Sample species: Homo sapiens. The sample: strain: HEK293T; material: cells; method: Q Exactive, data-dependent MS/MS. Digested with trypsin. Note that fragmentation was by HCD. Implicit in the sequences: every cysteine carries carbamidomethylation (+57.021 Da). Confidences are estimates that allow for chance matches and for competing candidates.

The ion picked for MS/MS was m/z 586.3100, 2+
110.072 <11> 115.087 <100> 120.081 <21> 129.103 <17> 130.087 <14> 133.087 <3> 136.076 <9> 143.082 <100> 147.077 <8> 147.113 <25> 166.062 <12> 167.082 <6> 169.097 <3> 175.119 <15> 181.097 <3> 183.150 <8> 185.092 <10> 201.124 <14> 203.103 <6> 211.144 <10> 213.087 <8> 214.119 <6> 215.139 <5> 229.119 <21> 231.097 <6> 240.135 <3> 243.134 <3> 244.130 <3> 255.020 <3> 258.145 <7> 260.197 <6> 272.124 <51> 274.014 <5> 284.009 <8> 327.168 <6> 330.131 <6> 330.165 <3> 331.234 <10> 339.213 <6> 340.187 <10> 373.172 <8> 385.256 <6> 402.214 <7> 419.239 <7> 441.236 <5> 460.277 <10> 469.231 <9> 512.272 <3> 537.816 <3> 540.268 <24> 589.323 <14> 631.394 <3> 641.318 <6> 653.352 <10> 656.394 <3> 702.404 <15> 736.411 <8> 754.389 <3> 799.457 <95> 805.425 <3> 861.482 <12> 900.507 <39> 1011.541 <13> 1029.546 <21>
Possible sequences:
1. [Carbamyl]-VETPLEEAIK (0.90)
Mods: carbamylation on the N-terminus | Elemental formula: C51H86N12O19 | Protein match: N-alpha-acetyltransferase 15, NatA auxiliary subunit (NAA15, Q9BXJ9) | Species: Homo sapiens | Order not shown by the fragments: none
Fragment matches: {"y1": 147.113, "y2": 260.197, "y3": 331.234, "y4": 460.277, "y5": 589.323, "y6": 702.404, "y7": 799.457, "y8": 900.507, "y9": 1029.546, "b1": 143.082, "b2": 272.124, "b3": 373.172, "y1-H2O": 129.103, "y1-NH3": 130.087, "y9-H2O": 1011.541, "a1": 115.087, "a2": 244.130, "int(PL-CO)": 183.150, "int(ET-CO)": 203.103, "int(PL)": 211.144, "int(ET-H2O)": 213.087, "int(LE-CO)": 215.139, "int(ET)": 231.097, "int(LE)": 243.134, "int(EEA)": 330.131, "int(PLE)": 340.187, "int(ETPL)": 441.236, "int(PLEE)": 469.231, "int(PLEEA)": 540.268, "int(PLEEAI)": 653.352}